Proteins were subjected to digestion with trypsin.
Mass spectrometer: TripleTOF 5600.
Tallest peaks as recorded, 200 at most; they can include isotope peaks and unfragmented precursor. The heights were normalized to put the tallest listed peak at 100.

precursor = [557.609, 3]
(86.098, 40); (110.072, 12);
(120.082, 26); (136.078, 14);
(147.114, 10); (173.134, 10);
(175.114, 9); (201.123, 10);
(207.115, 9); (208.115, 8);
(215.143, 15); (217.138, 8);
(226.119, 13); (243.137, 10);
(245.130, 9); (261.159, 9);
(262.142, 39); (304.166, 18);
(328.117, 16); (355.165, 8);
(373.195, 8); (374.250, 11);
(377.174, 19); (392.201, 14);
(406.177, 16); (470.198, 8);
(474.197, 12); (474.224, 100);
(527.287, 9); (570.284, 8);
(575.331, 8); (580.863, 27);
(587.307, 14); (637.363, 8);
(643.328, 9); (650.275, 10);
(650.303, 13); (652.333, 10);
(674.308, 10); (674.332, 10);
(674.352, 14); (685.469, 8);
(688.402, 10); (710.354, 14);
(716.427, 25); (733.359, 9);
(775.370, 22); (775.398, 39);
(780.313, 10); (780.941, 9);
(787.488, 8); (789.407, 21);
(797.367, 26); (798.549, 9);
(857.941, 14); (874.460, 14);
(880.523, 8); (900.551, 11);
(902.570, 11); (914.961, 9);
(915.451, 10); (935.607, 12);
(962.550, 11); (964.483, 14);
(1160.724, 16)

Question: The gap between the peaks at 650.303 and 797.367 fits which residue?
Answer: The difference is 147.064, which corresponds to phenylalanine (F), residue mass 147.068.

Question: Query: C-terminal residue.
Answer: The residue is lysine (K).

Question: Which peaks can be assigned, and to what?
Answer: immonium L/I 86.098, immonium F 120.082, immonium Y 136.078, y1 147.114, y2 262.142, internal-PDD 328.117, y3 377.174, internal-PFF 392.201, b3 406.177, y4 474.224, y5-NH3 570.284, y5 587.307, b5 650.303, y7 775.398, b6 797.367, y8 874.460

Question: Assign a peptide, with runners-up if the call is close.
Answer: YNQPFFVTSLPDDK, near certain, 99%

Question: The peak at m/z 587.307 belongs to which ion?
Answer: m/z 587.307, ion y5, the last 5 residues (LPDDK), charge 1+.